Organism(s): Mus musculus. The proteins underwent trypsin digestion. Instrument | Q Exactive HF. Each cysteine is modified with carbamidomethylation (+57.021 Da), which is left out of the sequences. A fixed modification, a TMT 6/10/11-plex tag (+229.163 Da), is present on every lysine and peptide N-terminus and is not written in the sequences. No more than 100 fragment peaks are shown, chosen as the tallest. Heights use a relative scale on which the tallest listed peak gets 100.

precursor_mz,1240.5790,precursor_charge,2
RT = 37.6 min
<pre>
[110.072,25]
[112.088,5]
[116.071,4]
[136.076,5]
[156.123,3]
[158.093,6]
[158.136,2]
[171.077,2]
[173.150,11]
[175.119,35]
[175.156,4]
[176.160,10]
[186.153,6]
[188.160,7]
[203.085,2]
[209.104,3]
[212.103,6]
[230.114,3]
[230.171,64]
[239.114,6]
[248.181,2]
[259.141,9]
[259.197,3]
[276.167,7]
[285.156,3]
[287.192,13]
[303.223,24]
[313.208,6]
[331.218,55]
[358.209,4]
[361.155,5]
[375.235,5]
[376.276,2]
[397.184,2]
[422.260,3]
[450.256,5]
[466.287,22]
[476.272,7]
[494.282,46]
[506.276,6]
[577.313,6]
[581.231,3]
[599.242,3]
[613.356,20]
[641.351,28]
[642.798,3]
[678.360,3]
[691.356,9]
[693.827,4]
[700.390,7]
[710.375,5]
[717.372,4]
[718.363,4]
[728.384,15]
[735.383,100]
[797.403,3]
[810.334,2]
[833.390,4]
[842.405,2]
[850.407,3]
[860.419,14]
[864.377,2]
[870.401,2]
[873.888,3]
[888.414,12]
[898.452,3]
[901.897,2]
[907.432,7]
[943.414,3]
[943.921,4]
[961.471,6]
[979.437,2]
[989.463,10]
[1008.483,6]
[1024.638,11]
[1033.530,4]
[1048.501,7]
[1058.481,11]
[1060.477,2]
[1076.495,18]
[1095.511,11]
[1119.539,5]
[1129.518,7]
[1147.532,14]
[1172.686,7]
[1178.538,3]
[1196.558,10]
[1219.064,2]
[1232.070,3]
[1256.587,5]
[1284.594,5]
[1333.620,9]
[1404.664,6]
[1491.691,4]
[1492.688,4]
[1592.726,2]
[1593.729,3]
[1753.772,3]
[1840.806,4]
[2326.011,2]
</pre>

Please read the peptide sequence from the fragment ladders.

The precursor at m/z 1240.5790 with charge 2+ has a neutral mass of 2479.143 Da.

y-ion series, C-terminus onward, starting at 19.018 (water plus a proton):
y1 175.119: +156.101 = R
y2 276.167: +101.048 = T
y3 375.235: +99.068 = V
y4 506.276: +131.041 = M
y5 577.313: +71.037 = A
y6 678.360: +101.047 = T
y7 735.383: +57.023 = G
y8 850.407: +115.024 = D
y9 907.432: +57.025 = G
y10 1008.483: +101.051 = T
y11 1095.511: +87.028 = S
y12 1196.558: +101.047 = T
y13 1333.620: +137.062 = H
y14 1404.664: +71.044 = A
y15 1491.691: +87.027 = S
y16 1592.726: +101.035 = T
Last y -> MH+ (whole peptide): 887.42 = a stretch that the mass alone does not identify

b ladder as read from the N-terminus, with a proton (1.007) as the base:
b1 331.218: +330.211 = T with the terminal +229.16
b2 494.282: +163.064 = Y
b3 641.351: +147.069 = F
b4 728.384: +87.033 = S
b5 888.414: +160.030 = C(+57.02)
b6 989.463: +101.049 = T
b7 1076.495: +87.032 = S
b8 1147.532: +71.037 = A
b9 1284.594: +137.062 = H

We match the spectrum to TYFSCTSAHTSTGDGTAMVTR, calculated mass 2479.131 Da.

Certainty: very strong, 99%
Fragment ions:
m/z 735.383: y7
m/z 230.171: tag ion
m/z 331.218: b1
m/z 494.282: b2
m/z 175.119: y1
m/z 641.351: b3
m/z 110.072: immonium H
m/z 303.223: a1
m/z 466.287: a2
m/z 613.356: a3
m/z 1076.495: b7
m/z 728.384: b4
m/z 1147.532: b8
m/z 860.419: a5
m/z 888.414: b5
m/z 1058.481: b7-H2O
m/z 1095.511: y11
m/z 1196.558: y12
m/z 989.463: b6
m/z 1333.620: y13
m/z 259.141: y2-NH3
m/z 276.167: y2
m/z 1048.501: a7
m/z 1129.518: b8-H2O
m/z 476.272: b2-H2O
m/z 907.432: y9
m/z 700.390: a4
m/z 577.313: y5
m/z 1008.483: y10
m/z 961.471: a6
m/z 506.276: y4
m/z 158.093: y1-NH3
m/z 212.103: int(GTA-H2O)
m/z 239.114: int(HT)
m/z 1404.664: y14
m/z 112.088: immonium R-NH3
m/z 1284.594: b9
m/z 710.375: b4-H2O
m/z 1256.587: a9
m/z 136.076: immonium Y
m/z 361.155: int(GTAM)
m/z 375.235: y3
m/z 1119.539: a8
m/z 1492.688: y15 13C
m/z 943.921: b16-H2O++ 13C
m/z 1491.691: y15
m/z 693.827: y14-H2O++
m/z 833.390: y8-NH3
m/z 358.209: y3-NH3
m/z 717.372: y7-H2O
m/z 718.363: y7-NH3
m/z 1593.729: y16 13C
m/z 678.360: y6
m/z 943.414: b16-H2O++
m/z 1232.070: prec-NH3++
m/z 209.104: int(AH)
m/z 850.407: y8
m/z 230.114: int(GTA)
m/z 1592.726: y16
m/z 901.897: b15++
m/z 203.085: int(AM)
m/z 870.401: b5-H2O
m/z 864.377: b14-H2O++
m/z 397.184: int(TSAH)